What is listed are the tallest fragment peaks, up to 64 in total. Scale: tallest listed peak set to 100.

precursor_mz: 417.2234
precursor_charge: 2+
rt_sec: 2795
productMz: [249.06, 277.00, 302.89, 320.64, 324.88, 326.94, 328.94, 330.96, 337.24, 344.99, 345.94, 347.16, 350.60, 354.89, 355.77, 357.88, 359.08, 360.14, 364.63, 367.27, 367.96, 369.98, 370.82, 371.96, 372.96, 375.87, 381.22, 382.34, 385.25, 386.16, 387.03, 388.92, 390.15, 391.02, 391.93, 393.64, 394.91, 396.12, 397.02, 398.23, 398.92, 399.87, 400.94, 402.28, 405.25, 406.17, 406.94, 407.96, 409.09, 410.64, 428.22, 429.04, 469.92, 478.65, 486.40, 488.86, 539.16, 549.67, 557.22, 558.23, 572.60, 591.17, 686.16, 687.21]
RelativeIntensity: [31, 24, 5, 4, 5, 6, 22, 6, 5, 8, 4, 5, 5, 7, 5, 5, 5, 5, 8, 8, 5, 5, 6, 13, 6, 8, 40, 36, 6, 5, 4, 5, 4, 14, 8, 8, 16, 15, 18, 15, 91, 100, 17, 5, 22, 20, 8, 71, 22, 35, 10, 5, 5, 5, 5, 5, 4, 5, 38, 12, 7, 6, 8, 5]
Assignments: 428.22 y_4 | 557.22 y_5 | 277.00 b_2 | 249.06 a_2 | 407.96 parent-H2O(2+) | 558.23 y_5 M+1
Peptide: FEEPLAK - 0.95
Modifications: none; Precursor mass error: -1.0 ppm; Cleavages seen: 2 of 6; Observed mass: 832.432 Da; Order taken from the database: F1-E2, P4-K7

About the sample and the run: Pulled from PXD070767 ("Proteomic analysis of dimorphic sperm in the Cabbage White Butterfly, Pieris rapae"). The sample derives from Pieris rapae rapae. Sample conditions: health: wild-caught adult male. Digestion was done with trypsin. Note that the data were acquired on Orbitrap Fusion Lumos with CID fragmentation. MS2 resolution: low (0.5 m/z tolerance).